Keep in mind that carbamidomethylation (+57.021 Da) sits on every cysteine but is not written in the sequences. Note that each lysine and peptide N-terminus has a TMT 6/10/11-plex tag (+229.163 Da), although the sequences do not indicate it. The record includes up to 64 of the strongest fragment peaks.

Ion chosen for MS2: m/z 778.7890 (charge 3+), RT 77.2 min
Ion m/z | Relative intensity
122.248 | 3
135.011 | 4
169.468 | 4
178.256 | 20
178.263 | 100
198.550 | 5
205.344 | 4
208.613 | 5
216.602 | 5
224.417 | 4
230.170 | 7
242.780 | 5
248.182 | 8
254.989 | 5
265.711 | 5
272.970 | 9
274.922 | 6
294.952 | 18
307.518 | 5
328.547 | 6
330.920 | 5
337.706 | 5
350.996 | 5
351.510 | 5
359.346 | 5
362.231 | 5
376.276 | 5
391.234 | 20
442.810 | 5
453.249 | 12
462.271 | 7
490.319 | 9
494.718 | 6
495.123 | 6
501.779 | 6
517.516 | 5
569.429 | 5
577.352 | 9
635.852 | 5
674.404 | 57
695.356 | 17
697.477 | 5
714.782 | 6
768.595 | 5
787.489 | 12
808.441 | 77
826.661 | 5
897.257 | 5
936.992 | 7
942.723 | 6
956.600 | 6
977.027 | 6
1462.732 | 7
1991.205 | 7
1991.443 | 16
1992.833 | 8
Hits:
* YSSQLPPLTAFILPSGGK (0.90)
Formula: C104[13C]8H178N22[15N]2O29; Calculated mass: 2333.3401 Da; Error: +2.2 ppm; Cleavages seen: 7 of 17; From protein: Corrinoid adenosyltransferase MMAB (Mmab, A0A9J7FZ58); Residues: 154-171; Neutral mass: 2333.345 Da; Residues whose order the peaks leave open: Y1-Q4, P6-I12
Marked peaks: cleaved tag (230.170), y5^2 (337.706), y1 (376.276), y3 (490.319), y4 (577.352), y5 (674.404), b4 (695.356), y6 (787.489), b5 (808.441)

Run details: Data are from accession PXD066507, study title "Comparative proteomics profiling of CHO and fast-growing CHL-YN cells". The sample comes from Cricetulus griseus. Protein cleavage by trypsin. Run on Orbitrap Fusion Lumos, fragmented with HCD.